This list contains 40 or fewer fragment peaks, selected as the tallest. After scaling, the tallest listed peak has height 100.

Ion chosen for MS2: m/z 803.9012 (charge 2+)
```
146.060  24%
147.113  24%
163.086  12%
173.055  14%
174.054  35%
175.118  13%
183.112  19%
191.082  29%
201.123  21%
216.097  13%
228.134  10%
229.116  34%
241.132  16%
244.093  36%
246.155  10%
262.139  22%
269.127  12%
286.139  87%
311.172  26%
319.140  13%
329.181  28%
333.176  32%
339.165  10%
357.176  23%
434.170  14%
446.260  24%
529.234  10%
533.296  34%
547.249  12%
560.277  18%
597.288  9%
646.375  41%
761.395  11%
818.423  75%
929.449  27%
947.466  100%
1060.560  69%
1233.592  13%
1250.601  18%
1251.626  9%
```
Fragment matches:
m/z 147.113: y1
m/z 262.139: y2
m/z 333.176: y3
m/z 446.260: y4
m/z 533.296: y5
m/z 646.375: y6
m/z 761.395: y7
m/z 818.423: y8
m/z 947.466: y9
m/z 1060.560: y10
m/z 229.116: b2
m/z 286.139: b3
m/z 357.176: b4
m/z 547.249: b5
m/z 929.449: y9-H2O
m/z 1233.592: y11-NH3
m/z 339.165: b4-H2O
m/z 529.234: b5-H2O
m/z 201.123: a2
m/z 329.181: a4
m/z 173.055: int. DG
m/z 244.093: int. DGA
m/z 319.140: int. GAW(+3.99)
Top candidate: LDGAW(+3.99)LEGDLSLADK - probable, 90%
Error: -0.5 ppm
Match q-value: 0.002
Protein's organism: Homo sapiens
Neutral mass: 1605.788 Da

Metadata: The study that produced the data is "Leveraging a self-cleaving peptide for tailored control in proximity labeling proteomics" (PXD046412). The material is from Homo sapiens. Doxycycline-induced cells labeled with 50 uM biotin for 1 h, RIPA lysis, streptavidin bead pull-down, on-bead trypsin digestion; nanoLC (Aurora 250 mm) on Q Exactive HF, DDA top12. Peptides were produced with trypsin as the protease. MS instrument: Q Exactive HF. Fragment m/z values are singly charged equivalents where a charge could be assigned, and as recorded otherwise.